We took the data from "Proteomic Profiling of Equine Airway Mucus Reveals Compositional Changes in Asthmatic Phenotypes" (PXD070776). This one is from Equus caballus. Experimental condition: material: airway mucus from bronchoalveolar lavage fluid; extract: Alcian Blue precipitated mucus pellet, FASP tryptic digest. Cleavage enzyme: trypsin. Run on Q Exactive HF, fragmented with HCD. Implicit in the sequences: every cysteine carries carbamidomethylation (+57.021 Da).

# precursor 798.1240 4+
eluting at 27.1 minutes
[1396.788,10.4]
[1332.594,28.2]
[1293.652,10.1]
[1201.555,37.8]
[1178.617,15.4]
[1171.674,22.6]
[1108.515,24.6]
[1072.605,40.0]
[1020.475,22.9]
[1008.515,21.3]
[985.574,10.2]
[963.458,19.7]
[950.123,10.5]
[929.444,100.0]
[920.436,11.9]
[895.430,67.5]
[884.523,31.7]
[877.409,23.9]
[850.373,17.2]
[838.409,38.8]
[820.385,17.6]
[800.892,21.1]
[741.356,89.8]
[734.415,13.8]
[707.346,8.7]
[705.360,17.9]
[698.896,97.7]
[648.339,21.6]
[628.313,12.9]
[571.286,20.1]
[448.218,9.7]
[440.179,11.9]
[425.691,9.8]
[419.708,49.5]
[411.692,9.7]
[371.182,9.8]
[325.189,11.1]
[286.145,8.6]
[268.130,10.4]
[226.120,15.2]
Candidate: GDP[Oxidation]GPP[Oxidation]GPIGPP[Oxidation]GGMP[Oxidation]GSP[Oxidation]GHDGLIGPP[Oxidation]GPP[Oxidation]GER
Assignment confidence: long shot
Alternatives: GDP[Oxidation]GPP[Oxidation]GPIGPPGGM[Oxidation]P[Oxidation]GSP[Oxidation]GHDGLIGPP[Oxidation]GPP[Oxidation]GER [long shot]
Localization is not certain.
Precursor neutral mass: 3188.467 Da
Peak annotations, assuming the first: int. P[Oxidation]GP = 268.130, y5++ = 286.145, int. GPIG = 325.189, y7++ = 371.182, y8++ = 419.708, b5+ = 440.179, y9++ = 448.218, y5+ = 571.286, y6+ = 628.313, y14-NH3++ = 707.346, y7+ = 741.356, y16++ = 800.892, b9+ = 820.385, y8+ = 838.409, b10+ = 877.409, y9+ = 895.430, y19-H2O++ = 920.436, y19++ = 929.444, y10+ = 1008.515, y23++ = 1108.515, y12+ = 1178.617, b14+ = 1201.555, y13+ = 1293.652, b15+ = 1332.594